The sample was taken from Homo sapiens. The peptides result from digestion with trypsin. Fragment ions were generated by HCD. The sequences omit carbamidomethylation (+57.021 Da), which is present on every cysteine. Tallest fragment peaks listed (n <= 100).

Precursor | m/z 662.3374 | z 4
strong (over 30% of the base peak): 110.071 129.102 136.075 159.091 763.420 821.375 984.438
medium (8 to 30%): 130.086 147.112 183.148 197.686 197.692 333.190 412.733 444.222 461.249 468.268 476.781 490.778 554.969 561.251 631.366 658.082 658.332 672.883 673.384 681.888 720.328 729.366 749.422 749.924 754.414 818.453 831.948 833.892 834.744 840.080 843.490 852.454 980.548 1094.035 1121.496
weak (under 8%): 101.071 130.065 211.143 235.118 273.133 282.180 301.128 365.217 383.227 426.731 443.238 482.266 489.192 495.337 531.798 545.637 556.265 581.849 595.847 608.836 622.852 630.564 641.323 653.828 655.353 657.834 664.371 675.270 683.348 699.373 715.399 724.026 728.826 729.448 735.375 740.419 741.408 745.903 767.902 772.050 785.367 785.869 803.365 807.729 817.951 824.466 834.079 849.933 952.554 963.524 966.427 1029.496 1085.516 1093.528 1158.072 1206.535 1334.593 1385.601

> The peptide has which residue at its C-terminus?
K, lysine.

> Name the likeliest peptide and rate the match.
KPLRPHNHPLATYHYTGSDQWK 0.99

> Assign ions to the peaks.
147.112 y1; 333.190 y2; 461.249 y3; 720.328 y6; 821.375 y7; 984.438 y8; 1121.496 y9; 561.251 y9++; 1385.601 y11; 728.826 y12++; 785.367 y13++; 833.892 y14++; 556.265 y14+++; 807.729 y20+++; 840.080 y21+++; 495.337 b4; 729.448 b6; 843.490 b7; 980.548 b8; 490.778 b8++; 595.847 b10++; 631.366 b11++; 681.888 b12++; 763.420 b13++; 831.948 b14++; 554.969 b14+++; 729.366 b19+++; 772.050 b20+++; 834.079 b21+++; 129.102 y1-H2O; 130.086 y1-NH3; 443.238 y3-H2O; 444.222 y3-NH3; 803.365 y7-H2O; 966.427 y8-H2O; 963.524 b8-NH3; 482.266 b8-NH3++; 622.852 b11-NH3++; 672.883 b12-H2O++; 754.414 b13-H2O++; 952.554 a8; 657.834 precursor-H2O++++; 658.082 precursor-NH3++++; 183.148 internal PL-CO; 211.143 internal PL; 235.118 internal PH; 273.133 internal YH-CO; 282.180 internal PLA; 301.128 internal YH; 383.227 internal PLAT; 683.348 internal PLATYH; 715.399 internal PLRPHN; 101.071 Q immonium; 110.071 H immonium; 136.075 Y immonium; 159.091 W immonium; 658.332 precursor-NH3++++ M+1; 673.384 b12-H2O++ M+1; 785.869 y13++ M+1